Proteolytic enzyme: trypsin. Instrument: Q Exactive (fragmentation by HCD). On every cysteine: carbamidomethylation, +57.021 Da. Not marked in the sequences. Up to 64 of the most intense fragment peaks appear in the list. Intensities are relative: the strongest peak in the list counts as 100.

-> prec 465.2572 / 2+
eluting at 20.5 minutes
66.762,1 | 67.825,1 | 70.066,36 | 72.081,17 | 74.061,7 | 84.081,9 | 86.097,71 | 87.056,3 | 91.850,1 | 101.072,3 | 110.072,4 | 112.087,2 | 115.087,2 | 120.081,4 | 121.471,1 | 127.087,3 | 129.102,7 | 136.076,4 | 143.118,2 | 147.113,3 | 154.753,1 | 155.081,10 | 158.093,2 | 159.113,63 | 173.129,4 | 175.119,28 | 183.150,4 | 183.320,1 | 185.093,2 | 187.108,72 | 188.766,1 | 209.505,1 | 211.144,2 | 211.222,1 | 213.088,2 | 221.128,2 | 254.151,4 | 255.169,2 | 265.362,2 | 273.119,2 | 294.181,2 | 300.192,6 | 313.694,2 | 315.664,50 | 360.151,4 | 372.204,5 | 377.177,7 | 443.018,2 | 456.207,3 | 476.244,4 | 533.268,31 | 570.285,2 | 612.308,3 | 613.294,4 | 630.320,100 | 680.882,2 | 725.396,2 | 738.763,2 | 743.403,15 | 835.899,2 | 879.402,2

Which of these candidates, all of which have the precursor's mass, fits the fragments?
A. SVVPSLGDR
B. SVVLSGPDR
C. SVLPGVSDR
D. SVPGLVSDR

SVLPGVSDR, listed as C. The b and y ion matches total 4 for A, 4 for B, 10 for C and 6 for D.

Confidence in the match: very high, 99%
Fragment annotation:
- y(1), 175.119
- y(3), 377.177
- y(4), 476.244
- y(5), 533.268
- y(6), 630.320
- y(6)++, 315.664
- y(7), 743.403
- y(7)++, 372.204
- b(2), 187.108
- b(3), 300.192
- y(1)-NH3, 158.093
- y(2)-NH3, 273.119
- y(3)-NH3, 360.151
- y(6)-H2O, 612.308
- y(6)-NH3, 613.294
- y(7)-H2O, 725.396
- a(2), 159.113
- internal PG-CO, 127.087
- internal PG, 155.081
- internal LP-CO, 183.150
- internal LP, 211.144
- internal PGV, 254.151
- internal PGVSD, 456.207
- Imm-P, 70.066
- Imm-V, 72.081
- Imm-L/I, 86.097
- Imm-R-NH3, 112.087